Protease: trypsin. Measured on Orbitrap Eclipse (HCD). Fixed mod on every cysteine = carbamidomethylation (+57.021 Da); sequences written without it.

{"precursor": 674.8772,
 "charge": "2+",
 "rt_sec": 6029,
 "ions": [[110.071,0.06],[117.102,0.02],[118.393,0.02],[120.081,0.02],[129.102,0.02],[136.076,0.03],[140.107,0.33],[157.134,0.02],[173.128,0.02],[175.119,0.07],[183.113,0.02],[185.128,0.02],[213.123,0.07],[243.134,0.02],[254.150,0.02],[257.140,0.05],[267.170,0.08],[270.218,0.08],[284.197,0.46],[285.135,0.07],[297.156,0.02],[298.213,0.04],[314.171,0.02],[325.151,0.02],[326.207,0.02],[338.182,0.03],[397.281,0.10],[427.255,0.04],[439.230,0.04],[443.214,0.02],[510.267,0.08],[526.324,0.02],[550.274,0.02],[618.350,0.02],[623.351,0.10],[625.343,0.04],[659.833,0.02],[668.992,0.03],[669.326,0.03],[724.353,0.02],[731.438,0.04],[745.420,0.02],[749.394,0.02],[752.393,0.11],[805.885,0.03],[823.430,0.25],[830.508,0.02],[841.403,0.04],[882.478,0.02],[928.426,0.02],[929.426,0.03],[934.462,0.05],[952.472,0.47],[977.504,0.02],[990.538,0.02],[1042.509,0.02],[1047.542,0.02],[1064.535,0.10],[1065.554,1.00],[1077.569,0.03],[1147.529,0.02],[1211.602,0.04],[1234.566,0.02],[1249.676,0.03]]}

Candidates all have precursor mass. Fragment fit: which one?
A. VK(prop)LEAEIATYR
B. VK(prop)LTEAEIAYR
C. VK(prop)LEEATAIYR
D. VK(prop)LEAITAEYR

Answer: A

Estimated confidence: 0.90
Interpreted peaks: 136.076 imm Y, 157.134 int(IA-CO), 175.119 y1, 185.128 int(IA), 243.134 int(LE), 267.170 b2-NH3, 270.218 int(K(prop)L-CO), 284.197 b2, 298.213 int(K(prop)L), 314.171 int(LEA), 338.182 y2, 397.281 b3, 427.255 int(K(prop)LE), 439.230 y3, 443.214 int(LEAE), 510.267 y4, 526.324 b4, 623.351 y5, 625.343 y10 2+, 752.393 y6, 823.430 y7, 934.462 y8-H2O, 952.472 y8, 1047.542 y9-H2O, 1065.554 y9, 1249.676 y10